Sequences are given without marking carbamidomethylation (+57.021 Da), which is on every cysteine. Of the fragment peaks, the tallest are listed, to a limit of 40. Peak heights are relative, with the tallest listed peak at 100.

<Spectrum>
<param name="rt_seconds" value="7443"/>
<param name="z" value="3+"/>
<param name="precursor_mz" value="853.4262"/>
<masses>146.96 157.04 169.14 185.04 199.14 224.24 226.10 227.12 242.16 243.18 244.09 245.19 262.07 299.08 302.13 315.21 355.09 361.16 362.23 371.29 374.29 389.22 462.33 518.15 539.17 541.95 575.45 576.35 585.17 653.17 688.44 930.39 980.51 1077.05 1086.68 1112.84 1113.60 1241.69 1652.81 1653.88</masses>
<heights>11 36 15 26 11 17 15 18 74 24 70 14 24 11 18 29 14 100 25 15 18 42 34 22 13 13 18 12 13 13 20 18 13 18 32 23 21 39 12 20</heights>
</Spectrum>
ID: SPGFPEKYPNSLECTYIIFAPK
Probability correct: 99%
Other contenders: none
Molecular formula: C120H176N26O34S; Error: +0.2 ppm; Matched intensity: 47%; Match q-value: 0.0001; Source protein: Neuropilin-1 (Nrp1, P97333); Location: 160-181; Observed mass: 2557.257 Da
Peak identities: 157.04 a2, 185.04 b2, 224.24 b3-H2O, 226.10 y2-H2O, 227.12 y2-NH3, 242.16 b3, 244.09 y2, 315.21 y3, 371.29 b4-H2O, 389.22 b4, 462.33 y4, 575.45 y5, 688.44 y6, 1241.69 y10, 1652.81 y14

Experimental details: Taxon: Mus musculus. The digesting enzyme was trypsin. The fragment scans are low resolution (about ±0.5 m/z).